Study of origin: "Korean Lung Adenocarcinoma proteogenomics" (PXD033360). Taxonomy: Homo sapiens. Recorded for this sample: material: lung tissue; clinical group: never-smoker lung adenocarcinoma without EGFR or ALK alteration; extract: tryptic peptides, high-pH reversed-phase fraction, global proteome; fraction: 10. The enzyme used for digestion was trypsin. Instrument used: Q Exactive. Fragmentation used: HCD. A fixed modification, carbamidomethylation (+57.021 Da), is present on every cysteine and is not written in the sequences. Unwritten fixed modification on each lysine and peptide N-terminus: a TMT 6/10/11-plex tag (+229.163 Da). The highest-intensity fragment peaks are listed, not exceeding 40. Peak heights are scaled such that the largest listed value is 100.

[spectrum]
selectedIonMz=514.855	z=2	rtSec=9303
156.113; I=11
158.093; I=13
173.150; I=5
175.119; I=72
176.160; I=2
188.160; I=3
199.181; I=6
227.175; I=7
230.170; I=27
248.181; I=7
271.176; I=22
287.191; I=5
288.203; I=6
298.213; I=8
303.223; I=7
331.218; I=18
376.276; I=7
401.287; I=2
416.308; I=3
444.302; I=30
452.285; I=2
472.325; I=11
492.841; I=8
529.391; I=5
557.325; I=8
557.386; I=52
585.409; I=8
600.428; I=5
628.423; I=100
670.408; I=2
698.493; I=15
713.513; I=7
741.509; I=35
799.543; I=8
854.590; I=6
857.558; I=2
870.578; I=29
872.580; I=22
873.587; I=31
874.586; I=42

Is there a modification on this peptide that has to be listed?
None.

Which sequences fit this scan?
1) TLLAILR - 90%
2) TLLALLR - 10%

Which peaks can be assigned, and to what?
628.423 is b4, 175.119 is y1, 557.386 is b3, 741.509 is b5, 444.302 is b2, 230.170 is whole tag, 271.176 is y2-NH3, 331.218 is b1, 698.493 is y6, 158.093 is y1-NH3, 472.325 is y4, 298.213 is int(LLA), 585.409 is y5, 713.513 is a5, 227.175 is int(LL), 303.223 is a1, 288.203 is y2, 199.181 is int(LL-CO), 854.590 is b6, 529.391 is a3, 600.428 is a4, 416.308 is a2, 401.287 is y3

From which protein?
DNA replication licensing factor MCM7 (MCM7, P33993), residues 605 to 611; number of other genes with the same peptide: 1.

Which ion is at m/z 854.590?
mz=854.590; ion=b6; description=the first 6 residues (TLLAIL), charge 1+

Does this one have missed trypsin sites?
Zero.